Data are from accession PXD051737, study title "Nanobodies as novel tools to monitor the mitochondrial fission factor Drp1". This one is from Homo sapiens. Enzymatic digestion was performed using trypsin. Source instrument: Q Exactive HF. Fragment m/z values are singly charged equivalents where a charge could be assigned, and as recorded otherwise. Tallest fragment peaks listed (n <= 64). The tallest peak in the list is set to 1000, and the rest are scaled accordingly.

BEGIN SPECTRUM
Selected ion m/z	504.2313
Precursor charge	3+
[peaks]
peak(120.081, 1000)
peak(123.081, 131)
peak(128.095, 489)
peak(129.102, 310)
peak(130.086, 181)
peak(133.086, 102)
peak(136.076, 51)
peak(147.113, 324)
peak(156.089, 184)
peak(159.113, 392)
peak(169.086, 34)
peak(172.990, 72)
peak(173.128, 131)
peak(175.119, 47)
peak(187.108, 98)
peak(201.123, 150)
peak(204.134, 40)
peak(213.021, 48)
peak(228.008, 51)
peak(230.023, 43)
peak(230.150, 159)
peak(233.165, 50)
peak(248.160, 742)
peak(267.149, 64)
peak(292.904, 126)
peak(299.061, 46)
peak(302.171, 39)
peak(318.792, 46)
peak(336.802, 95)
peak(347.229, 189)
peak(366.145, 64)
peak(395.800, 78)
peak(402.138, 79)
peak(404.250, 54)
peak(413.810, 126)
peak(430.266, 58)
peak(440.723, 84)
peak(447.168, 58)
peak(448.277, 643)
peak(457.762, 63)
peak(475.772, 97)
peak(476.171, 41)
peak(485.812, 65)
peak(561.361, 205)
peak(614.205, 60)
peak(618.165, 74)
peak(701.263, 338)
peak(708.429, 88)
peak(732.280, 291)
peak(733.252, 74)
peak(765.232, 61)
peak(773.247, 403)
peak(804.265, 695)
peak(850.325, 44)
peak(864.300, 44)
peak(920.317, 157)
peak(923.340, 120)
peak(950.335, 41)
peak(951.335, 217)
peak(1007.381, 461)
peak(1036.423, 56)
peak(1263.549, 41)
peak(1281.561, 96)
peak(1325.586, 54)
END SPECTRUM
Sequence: SVFFGPDFITVTK + an iron(III) ion in place of three protons (+52.911 Da) (site open) (good, 90%)
Protein match: NFU1 iron-sulfur cluster scaffold homolog, mitochondrial (NFU1, Q9UMS0) | Organism: Homo sapiens | Observed mass: 1509.672 Da
Annotation: 120.081 [imm F] | 248.160 [y2] | 448.277 [y4] | 159.113 [a2] | 147.113 [y1] | 129.102 [y1-H2O] | 561.361 [y5] | 347.229 [y3] | 130.086 [y1-NH3] | 230.150 [y2-H2O] | 187.108 [b2] | 708.429 [y6] | 430.266 [y4-H2O] | 302.171 [int TVT]